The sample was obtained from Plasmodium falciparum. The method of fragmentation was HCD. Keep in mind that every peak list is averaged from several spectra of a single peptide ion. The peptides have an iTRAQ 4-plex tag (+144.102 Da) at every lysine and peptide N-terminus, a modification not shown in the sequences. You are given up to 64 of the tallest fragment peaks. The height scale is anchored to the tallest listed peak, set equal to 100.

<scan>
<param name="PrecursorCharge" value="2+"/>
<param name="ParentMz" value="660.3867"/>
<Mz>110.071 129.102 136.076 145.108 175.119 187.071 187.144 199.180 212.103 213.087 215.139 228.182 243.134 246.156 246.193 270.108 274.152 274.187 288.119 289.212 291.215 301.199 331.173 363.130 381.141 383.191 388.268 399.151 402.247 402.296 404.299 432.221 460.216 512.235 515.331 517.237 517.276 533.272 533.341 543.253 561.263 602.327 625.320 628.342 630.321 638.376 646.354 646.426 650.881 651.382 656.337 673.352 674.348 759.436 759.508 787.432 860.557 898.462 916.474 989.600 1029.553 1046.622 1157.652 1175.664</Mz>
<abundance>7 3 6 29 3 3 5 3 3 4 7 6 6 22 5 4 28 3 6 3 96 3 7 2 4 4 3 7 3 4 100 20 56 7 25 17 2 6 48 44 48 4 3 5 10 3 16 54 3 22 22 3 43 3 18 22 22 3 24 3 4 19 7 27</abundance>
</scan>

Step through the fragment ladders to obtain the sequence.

The neutral mass calculated from the precursor m/z 660.3867 and charge 2+ is 1318.759 Da.

We read the y series from the C-terminus, starting from water plus a proton (19.018):
y1 291.215: +272.197 = K(+144.10)
y2 404.299: +113.084 = L/I
y3 533.341: +129.042 = E
y4 646.426: +113.085 = L/I
y5 759.508: +113.082 = L/I
y6 860.557: +101.049 = T
y7 989.600: +129.043 = E
y8 1046.622: +57.022 = G
Step from the last y ion to MH+: 273.14 = E with the terminal +144.10

b ions read from the N-terminal end; the starting point is a proton (1.007):
b1 274.152: +273.145 = E with the terminal +144.10
b2 331.173: +57.021 = G
b3 460.216: +129.043 = E
b4 561.263: +101.047 = T
b5 674.348: +113.085 = L/I
b6 787.432: +113.084 = L/I
b7 916.474: +129.042 = E
b8 1029.553: +113.079 = L/I
Gap between the last b ion and the whole peptide (MH+, less water): 272.20 = K(+144.10)

The peptide assignment is EGETIIELK, for which the calculated mass is 1318.759 Da. Telling L from I takes more than these masses.

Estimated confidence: almost certain
Assignments: 145.108 is intact tag, 187.071 is internal-GE, 187.144 is internal-TI-CO, 215.139 is internal-TI, 243.134 is internal-IE, 246.156 is a1, 270.108 is internal-GET-H2O, 274.152 is b1, 274.187 is y1-NH3, 288.119 is internal-GET, 291.215 is y1, 331.173 is b2, 404.299 is y2, 432.221 is a3, 460.216 is b3, 515.331 is y3-H2O, 533.272 is a4, 533.341 is y3, 543.253 is b4-H2O, 561.263 is b4, 646.354 is a5, 646.426 is y4, 651.382 is prec-H2O^2, 656.337 is b5-H2O, 674.348 is b5, 759.436 is a6, 759.508 is y5, 787.432 is b6, 860.557 is y6, 898.462 is b7-H2O, 916.474 is b7, 989.600 is y7, 1029.553 is b8, 1046.622 is y8